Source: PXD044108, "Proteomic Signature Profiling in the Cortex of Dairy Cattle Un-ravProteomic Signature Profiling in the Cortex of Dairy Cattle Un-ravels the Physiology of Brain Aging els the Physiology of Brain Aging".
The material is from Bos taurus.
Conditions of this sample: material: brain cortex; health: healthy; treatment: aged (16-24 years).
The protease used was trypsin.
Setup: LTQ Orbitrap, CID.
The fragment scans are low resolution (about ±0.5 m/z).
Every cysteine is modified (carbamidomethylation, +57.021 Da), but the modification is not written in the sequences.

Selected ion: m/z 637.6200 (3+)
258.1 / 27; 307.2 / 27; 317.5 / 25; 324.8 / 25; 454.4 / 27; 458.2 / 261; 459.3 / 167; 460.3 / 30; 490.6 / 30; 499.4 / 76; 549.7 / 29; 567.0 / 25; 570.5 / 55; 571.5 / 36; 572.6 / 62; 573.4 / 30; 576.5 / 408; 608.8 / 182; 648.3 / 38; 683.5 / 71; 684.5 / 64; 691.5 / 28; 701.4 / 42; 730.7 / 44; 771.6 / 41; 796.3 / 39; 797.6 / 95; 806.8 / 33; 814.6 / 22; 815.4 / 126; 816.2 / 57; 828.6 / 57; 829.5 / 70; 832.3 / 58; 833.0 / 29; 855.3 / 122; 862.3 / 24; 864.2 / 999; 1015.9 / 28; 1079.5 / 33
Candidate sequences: {"SPPGLCNMYQDGHHAAR": "probable"}
PTMs: only the fixed ones
Mass error: +3.7 ppm
Cleavages seen: 6 of 16
Organism: Bos taurus
Order not shown by the fragments: G4-D11, G12-H13, A15-R17
Matched peaks: 864.2 y15 2+, 576.5 y15 3+, 608.8 y16 3+, 815.4 y14 2+, 855.3 y15-H2O 2+ or y15-NH3 2+, 797.6 b14 2+, 648.3 y6, 454.4 y4, 324.8 y6 2+